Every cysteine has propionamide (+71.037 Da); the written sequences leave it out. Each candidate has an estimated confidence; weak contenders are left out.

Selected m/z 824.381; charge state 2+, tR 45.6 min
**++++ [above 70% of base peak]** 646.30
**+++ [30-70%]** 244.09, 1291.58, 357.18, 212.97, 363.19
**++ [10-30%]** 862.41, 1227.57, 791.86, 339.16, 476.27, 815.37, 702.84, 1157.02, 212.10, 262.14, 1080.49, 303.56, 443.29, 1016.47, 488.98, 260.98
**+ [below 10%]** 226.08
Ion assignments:
212.10  internal PN
226.08  b2-H2O
244.09  b2
262.14  y2
339.16  b3-H2O
357.18  b3
363.19  y3
476.27  y4
646.30  y12²⁺
702.84  y13²⁺
815.37  precursor-H2O²⁺
862.41  y8
1080.49  y10
1291.58  y12
Top candidate: QDLPNAM[+15.9949]N[+0.9840]AAEITDK
How sure: probable
Also possible: none close
Mods: oxidation on M7 and deamidation on N8
Molecular formula: C67H110N18O28S
Matched intensity: 74%
Backbone bonds with an ion: 7 of 14
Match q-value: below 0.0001
Neutral mass: 1646.747 Da
Order taken from the database: Q1-D2, P4-N5, A6-M7, N8-E11, D14-K15

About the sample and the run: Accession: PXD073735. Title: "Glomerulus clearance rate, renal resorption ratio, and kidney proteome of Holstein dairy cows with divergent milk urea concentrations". Species: Bos taurus. Sample details: strain: German Holstein; material: kidney cortex and medulla; medium: total mixed ration, 15% crude protein. Proteins were proteolysed with trypsin. Recorded on Q Exactive HF.